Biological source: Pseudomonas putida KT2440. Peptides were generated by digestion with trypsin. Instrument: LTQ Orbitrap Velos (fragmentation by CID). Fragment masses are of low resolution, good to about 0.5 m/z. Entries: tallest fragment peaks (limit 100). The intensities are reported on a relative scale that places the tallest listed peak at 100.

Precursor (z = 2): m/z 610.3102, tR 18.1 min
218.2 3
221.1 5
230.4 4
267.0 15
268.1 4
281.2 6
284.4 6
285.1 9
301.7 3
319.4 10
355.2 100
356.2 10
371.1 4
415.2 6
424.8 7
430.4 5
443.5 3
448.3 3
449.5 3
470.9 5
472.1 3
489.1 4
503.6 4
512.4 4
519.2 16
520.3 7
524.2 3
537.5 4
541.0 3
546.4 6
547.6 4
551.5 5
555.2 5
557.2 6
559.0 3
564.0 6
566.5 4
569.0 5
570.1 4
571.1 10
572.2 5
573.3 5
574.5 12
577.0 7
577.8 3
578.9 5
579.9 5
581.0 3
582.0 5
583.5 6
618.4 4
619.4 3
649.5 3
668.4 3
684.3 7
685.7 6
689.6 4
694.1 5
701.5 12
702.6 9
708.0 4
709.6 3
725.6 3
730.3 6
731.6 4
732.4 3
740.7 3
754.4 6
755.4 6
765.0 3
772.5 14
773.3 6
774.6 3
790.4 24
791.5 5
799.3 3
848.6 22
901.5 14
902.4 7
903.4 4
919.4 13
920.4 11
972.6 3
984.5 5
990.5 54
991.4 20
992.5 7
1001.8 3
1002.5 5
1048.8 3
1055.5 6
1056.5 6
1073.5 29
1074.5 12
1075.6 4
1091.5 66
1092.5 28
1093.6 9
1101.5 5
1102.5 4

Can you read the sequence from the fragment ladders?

The precursor appears at m/z 610.3102 with charge 2+; its neutral mass is 1218.606 Da.

Reading the y ions from the C-terminus, with water plus a proton (19.018) as the start:
y2 218.2: +199.2 = a gap, perhaps A + K/Q
y3 319.4: +101.2 = T
y4 448.3: +128.9 = E
y5 519.2: +70.9 = A
y6 618.4: +99.2 = V
y7 790.4: +172.0 = D(+57.02)
y8 919.4: +129.0 = E
y9 990.5: +71.1 = A
y10 1091.5: +101.0 = T
Final y -> MH+: 128.1 = K/Q

The b ions, taken from the N-terminus, build up from a proton (1.007):
b ion 701.5: +700.5 = a gap that this step does not resolve
b ion 772.5: +71.0 = A
b ion 901.5: +129.0 = E
b ion 1002.5: +101.0 = T
b ion 1073.5: +71.0 = A
MH+ minus water minus the last b ion: 128.1 = K/Q

The spectrum matches KTAED[+57.0215]VAETAK, whose calculated mass is 1218.609 Da. Telling K from Q takes more than these masses.

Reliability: probable, 90%
Assigned peaks: 218.2: y2, 319.4: y3, 448.3: y4, 519.2: y5, 520.3: y5 M+1, 618.4: y6, 684.3: b6-NH3, 701.5: b6, 754.4: b7-H2O, 772.5: b7, 790.4: y7, 791.5: y7 M+1, 901.5: b8, 919.4: y8, 972.6: y9-H2O, 984.5: b9-H2O, 990.5: y9, 991.4: y9 M+1, 1002.5: b9, 1055.5: b10-H2O, 1073.5: b10, 1074.5: b10 M+1, 1091.5: y10, 1092.5: y10 M+1